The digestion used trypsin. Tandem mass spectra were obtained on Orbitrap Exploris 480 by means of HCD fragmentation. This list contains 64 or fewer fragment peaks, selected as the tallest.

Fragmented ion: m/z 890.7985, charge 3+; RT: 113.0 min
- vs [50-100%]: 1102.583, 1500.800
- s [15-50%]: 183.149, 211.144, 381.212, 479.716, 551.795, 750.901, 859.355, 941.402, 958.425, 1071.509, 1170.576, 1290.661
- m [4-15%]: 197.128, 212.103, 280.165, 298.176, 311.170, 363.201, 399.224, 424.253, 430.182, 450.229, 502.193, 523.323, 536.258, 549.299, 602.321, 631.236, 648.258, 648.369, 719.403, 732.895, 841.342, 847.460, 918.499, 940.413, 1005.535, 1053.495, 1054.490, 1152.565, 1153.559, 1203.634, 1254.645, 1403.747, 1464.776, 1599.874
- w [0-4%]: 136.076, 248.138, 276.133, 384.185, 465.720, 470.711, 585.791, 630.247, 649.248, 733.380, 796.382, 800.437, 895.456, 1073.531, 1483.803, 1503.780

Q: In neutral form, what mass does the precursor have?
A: In daltons, 2669.374, from (m/z − 1.00728) × 3.

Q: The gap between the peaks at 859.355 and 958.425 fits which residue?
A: Spacing 99.070 -> valine (V), residue mass 99.068.

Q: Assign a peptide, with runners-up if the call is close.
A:
#1 QFAGDEPNVIVPISTPSAQAVVSSTR, 99%

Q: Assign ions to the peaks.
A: 1102.583 = y11, 1500.800 = y15, 958.425 = b9, 1170.576 = b11, 1290.661 = y13, 859.355 = b8, 183.149 = internal-PI-28, 1071.509 = b10, 750.901 = y15^2+, 211.144 = internal-PI, 551.795 = y11^2+, 941.402 = b9-17, 1203.634 = y12, 298.176 = internal-PIS, 280.165 = internal-PIS-18, 450.229 = y4, 847.460 = y8, 719.403 = y7, 549.299 = y5, 1153.559 = b11-17, 648.258 = b6, 363.201 = y3, 399.224 = internal-PIST, 648.369 = y6, 1054.490 = b10-17, 1152.565 = b11-18, 940.413 = b9-18, 523.323 = internal-PNVIV, 1005.535 = y10, 424.253 = internal-PNVI, 311.170 = internal-PNV, 1053.495 = b10-18, 502.193 = b5-17, 918.499 = y9, 212.103 = internal-PN, 1599.874 = y16, 1403.747 = y14, 631.236 = b6-17, 602.321 = y12^2+, 841.342 = b8-18, 197.128 = internal-VP, 276.133 = b2, 630.247 = b6-18, 800.437 = y16^2+, 384.185 = internal-PSAQ, 248.138 = a2

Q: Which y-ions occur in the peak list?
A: y3, y4, y5, y6, y7, y8, y9, y10, y11, y12, y13, y14, y15 and y16.

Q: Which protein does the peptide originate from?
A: Conserved hypothetical exported protein (RL4521, Q1MAN3, Rhizobium johnstonii), residues 78 to 103; number of other genes with the same peptide: 17.

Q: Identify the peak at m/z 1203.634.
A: The ion observed at m/z 1203.634 is y12. It represents the last 12 residues (TPSAQAVVSSTR), charge 1+.

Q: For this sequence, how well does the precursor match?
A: The calculated m/z is 890.7960, so the error is +2.8 ppm.